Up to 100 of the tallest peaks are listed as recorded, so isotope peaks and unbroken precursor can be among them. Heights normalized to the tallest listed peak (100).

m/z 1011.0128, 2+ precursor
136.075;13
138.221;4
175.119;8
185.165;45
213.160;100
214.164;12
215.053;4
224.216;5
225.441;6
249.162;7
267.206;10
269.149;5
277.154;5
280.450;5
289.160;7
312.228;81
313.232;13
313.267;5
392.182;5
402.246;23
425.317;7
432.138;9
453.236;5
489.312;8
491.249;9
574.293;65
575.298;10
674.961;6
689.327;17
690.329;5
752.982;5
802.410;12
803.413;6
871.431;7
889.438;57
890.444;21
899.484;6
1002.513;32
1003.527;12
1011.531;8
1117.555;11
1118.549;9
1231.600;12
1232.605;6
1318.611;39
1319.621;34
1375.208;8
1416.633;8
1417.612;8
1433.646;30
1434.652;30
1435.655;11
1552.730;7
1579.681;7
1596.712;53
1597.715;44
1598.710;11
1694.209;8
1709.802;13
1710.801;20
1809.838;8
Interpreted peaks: b2 (213.160); b3 (312.228); y5 (574.293); y8 (889.438); y14 (1596.712); a2 (185.165); y14 13C (1597.715); y12 (1318.611); y12 13C (1319.621); y9 (1002.513); y13 13C (1434.652); y13 (1433.646); y3 (402.246); y8 13C (890.444); y15 13C (1710.801); y6 (689.327); imm(Y) (136.075); y15 (1709.802); b3 13C (313.232); b2 13C (214.164); y11 (1231.600); y7 (802.410); y13 13C2 (1435.655); y10 (1117.555); y14 13C2 (1598.710); y5 13C (575.298); internal-VLYD (491.249); y10 13C (1118.549); internal-DSND (432.138); y1 (175.119); y13-NH3 (1416.633); y2 (289.160); y8-H2O (871.431); b4 (425.317); y14-NH3 (1579.681); internal-LY-CO (249.162); y11 13C (1232.605); y7 13C (803.413); internal-LY (277.154); y6 13C (690.329); internal-LYD (392.182)
Matches:
  LVVLYDSNDISLDGDLNR: 0.99
Modified residues: none | Formula: C87H141N23O32 | Precursor error: -0.1 ppm | Backbone bonds with an ion: 15 of 17 | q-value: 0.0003 | Precursor neutral mass: 2020.011 Da

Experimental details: Proteins were digested with trypsin. Mass spectrometer Q Exactive HF, fragmentation HCD.